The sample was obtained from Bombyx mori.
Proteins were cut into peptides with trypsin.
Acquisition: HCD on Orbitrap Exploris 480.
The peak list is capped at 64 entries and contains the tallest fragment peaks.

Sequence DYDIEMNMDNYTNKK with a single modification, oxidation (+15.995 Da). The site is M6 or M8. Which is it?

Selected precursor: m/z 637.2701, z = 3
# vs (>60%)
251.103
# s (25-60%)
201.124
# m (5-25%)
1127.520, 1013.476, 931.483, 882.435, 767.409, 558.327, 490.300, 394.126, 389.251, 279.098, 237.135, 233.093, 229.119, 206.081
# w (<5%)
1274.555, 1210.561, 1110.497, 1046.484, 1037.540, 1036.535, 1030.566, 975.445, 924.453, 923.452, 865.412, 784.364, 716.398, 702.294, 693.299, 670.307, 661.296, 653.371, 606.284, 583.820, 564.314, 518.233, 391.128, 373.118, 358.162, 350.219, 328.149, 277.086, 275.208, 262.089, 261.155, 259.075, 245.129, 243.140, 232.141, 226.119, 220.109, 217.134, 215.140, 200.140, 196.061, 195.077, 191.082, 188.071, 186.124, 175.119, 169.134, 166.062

What is seen for y8 at 1013.476 and y9 at 1127.520 fits M6 and does not fit M8. The modified site is M6, giving DYDIEM(ox)NMDNYTNKK.

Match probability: 99%
Peak annotations: 251.103 a2 | 201.124 int DI-CO | 279.098 b2 | 882.435 y7 | 394.126 b3 | 1127.520 y9 | 767.409 y6 | 490.300 y4 | 229.119 int DI | 1013.476 y8 | 389.251 y3 | 358.162 int DIE | 373.118 int EM(ox)N-H2O | 259.075 int EM(ox)-H2O | 277.086 int EM(ox) | 275.208 y2 | 1110.497 y9-NH3 | 693.299 y11-H2O 2+ | 1210.561 y10-CH4SO | 865.412 y7-NH3 | 1274.555 y10 | 262.089 int M(ox)N | 391.128 int EM(ox)N